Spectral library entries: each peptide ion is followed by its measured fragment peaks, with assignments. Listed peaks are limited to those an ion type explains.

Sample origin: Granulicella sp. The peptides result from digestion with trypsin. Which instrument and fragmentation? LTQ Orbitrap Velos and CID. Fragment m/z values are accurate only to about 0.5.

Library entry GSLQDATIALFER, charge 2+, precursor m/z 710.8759
	451.34: 39 = y3
	554.41: 16 = b6-H2O
	564.41: 42 = y4
	582.46: 23 = y10(2+)
	635.45: 100 = y5
	636.44: 26 = y5 iso1
	748.54: 20 = y6
	786.48: 18 = b8
	839.55: 43 = b9-H2O
	849.61: 44 = y7
	850.63: 19 = y7 iso1
	920.61: 28 = y8
	921.76: 20 = y8 iso1
	952.57: 15 = b10-H2O
	1163.73: 18 = y10
Conf.: 95%

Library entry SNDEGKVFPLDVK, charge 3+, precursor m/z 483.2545
	246.19: 15 = y2
	286.27: 10 = y5(2+)
	359.66: 10 = y6(2+)
	409.41: 22 = y7(2+)
	439.28: 15 = b8(2+)
	446.22: 8 = b4
	454.50: 10 = y12(3+)
	456.35: 7 = y4-H2O
	501.97: 13 = y9(2+)
	566.39: 13 = y10(2+)
	571.32: 67 = y5
	572.38: 15 = y5 iso1
	601.71: 14 = b11(2+)
	624.03: 100 = y11(2+)
	631.38: 8 = b6
	680.79: 8 = y12(2+)
	718.54: 22 = y6
	730.40: 8 = b7
	877.47: 9 = b8
Conf.: 99%